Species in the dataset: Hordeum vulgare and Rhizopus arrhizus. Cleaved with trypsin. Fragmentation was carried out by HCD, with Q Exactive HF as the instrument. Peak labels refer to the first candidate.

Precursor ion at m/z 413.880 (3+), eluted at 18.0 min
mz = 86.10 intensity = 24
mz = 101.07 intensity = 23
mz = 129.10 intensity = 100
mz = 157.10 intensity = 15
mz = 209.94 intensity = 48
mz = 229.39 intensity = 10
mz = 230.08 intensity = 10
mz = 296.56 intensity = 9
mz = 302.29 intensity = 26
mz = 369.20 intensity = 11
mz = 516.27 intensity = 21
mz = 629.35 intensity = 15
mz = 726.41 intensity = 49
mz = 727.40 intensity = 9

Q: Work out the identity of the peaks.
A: y3 = 369.20, y4 = 516.27, y5 = 629.35, y6 = 726.41, b2 = 157.10, a2 = 129.10, internal DN = 230.08, imm(L/I) = 86.10, imm(Q) = 101.07

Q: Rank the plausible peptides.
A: GVDNQPLFHGR (99%)

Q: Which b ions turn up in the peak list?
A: b2.